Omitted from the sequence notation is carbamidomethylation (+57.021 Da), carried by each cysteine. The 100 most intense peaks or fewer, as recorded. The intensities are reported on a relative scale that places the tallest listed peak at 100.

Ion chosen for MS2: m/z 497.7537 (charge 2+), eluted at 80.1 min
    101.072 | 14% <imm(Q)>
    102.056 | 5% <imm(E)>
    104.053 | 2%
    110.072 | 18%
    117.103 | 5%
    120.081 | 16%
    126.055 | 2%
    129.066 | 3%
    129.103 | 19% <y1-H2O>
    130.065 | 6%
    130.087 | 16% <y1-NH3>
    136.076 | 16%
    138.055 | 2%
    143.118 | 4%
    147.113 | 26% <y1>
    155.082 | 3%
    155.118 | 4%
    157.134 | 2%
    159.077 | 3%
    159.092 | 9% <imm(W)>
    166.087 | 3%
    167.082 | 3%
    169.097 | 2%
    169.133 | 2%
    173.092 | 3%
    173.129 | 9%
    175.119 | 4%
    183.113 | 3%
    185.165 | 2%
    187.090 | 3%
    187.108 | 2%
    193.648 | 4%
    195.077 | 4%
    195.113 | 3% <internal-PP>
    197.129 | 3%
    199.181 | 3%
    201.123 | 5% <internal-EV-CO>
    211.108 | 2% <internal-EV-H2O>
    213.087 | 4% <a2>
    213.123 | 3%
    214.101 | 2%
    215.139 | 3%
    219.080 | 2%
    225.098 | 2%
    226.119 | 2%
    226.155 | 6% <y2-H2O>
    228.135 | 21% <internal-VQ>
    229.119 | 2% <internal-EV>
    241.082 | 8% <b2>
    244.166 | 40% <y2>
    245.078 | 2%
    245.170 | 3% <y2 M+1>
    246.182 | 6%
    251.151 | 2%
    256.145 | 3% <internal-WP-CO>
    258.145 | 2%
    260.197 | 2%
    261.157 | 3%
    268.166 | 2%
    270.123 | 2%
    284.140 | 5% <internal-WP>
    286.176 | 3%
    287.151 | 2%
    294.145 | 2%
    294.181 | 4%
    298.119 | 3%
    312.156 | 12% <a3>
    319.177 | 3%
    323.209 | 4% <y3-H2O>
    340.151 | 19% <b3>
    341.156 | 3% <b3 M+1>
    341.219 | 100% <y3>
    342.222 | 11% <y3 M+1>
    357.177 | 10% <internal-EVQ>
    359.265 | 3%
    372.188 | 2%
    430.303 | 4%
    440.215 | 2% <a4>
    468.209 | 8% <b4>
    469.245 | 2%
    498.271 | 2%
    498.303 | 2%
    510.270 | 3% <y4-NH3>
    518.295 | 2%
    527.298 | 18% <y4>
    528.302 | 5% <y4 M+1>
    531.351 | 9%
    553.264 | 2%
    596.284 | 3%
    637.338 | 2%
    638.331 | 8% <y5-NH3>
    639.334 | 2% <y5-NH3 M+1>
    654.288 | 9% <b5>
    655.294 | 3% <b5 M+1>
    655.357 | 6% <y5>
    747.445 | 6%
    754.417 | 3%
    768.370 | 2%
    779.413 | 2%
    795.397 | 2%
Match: (-17.03)-QEVQWPPK
How sure: confident
Precursor mass error: +0.9 ppm | Bonds covered: 6 of 7 | Organism: Homo sapiens | Order not shown by the fragments: Q1-E2

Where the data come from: Sampled organism(s): Homo sapiens. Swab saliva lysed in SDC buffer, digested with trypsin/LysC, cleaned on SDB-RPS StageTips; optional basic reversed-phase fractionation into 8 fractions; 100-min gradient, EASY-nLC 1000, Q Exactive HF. Sample conditions: material: saliva; clinical group: healthy; fraction: 2. The peptides result from digestion with trypsin. Fragment ions were generated by HCD.